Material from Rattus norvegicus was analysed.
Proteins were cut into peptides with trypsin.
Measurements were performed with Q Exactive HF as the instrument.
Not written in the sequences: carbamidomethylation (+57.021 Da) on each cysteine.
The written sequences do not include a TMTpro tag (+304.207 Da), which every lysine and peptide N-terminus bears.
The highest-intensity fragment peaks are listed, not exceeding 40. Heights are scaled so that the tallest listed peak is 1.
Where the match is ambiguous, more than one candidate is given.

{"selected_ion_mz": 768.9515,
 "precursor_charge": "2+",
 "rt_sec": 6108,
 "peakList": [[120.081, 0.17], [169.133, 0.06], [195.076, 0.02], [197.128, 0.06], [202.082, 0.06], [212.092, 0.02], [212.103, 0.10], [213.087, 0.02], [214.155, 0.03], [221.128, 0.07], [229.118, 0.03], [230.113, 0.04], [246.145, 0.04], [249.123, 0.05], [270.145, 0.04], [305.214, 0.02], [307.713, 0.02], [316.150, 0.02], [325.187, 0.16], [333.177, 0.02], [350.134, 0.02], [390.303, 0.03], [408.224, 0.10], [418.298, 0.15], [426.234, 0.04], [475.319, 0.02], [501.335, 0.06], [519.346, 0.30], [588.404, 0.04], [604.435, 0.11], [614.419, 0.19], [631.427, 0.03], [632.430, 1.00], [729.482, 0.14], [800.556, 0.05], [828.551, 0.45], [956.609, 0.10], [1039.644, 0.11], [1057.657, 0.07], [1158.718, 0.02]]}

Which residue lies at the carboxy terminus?
L/I (leucine or isoleucine).

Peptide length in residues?
Residues: 11.

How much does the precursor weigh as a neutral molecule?
Using (m/z − 1.00728) × 2, the mass is 1535.888 Da.

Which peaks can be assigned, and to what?
* 120.081 = Imm-F
* 169.133 = int. PV-CO
* 197.128 = int. PV
* 202.082 = int. SN
* 212.103 = int. QT-H2O
* 221.128 = int. TF-CO
* 229.118 = y2-NH3
* 230.113 = int. QT
* 246.145 = y2
* 249.123 = int. TF
* 305.214 = intact tag
* 316.150 = y3-NH3
* 325.187 = int. PVQ
* 333.177 = y3
* 390.303 = a1
* 418.298 = b1
* 426.234 = int. PVQT
* 501.335 = b2-H2O
* 519.346 = b2
* 604.435 = a3
* 614.419 = b3-H2O
* 632.430 = b3
* 729.482 = b4
* 800.556 = a5
* 828.551 = b5
* 956.609 = b6
* 1039.644 = b7-H2O
* 1057.657 = b7

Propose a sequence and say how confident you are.
ITIPVQTFSNL (very high, 99%)